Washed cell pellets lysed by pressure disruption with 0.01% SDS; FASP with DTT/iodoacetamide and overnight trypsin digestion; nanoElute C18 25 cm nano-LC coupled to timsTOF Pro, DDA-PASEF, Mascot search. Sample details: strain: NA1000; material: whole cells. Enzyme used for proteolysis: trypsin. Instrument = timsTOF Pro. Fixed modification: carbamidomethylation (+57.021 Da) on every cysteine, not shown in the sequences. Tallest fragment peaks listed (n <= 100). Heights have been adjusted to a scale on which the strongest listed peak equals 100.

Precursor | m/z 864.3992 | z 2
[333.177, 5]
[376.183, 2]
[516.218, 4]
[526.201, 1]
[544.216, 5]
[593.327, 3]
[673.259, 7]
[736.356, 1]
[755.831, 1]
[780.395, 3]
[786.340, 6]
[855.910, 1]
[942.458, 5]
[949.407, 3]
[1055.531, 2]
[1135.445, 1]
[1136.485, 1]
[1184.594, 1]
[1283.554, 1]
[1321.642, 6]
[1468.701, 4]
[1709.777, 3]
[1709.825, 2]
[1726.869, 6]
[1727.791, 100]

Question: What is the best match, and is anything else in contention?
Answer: SGDFHEIYADFIDAK
Match confidence: firm

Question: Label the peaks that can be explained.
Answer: 333.177 -> y3 | 516.218 -> a5 | 526.201 -> b5-18 | 544.216 -> b5 | 593.327 -> y5 | 673.259 -> b6 | 755.831 -> b13^2+ | 786.340 -> b7 | 942.458 -> y8 | 949.407 -> b8 | 1055.531 -> y9 | 1184.594 -> y10 | 1321.642 -> y11 | 1468.701 -> y12 | 1727.791 -> p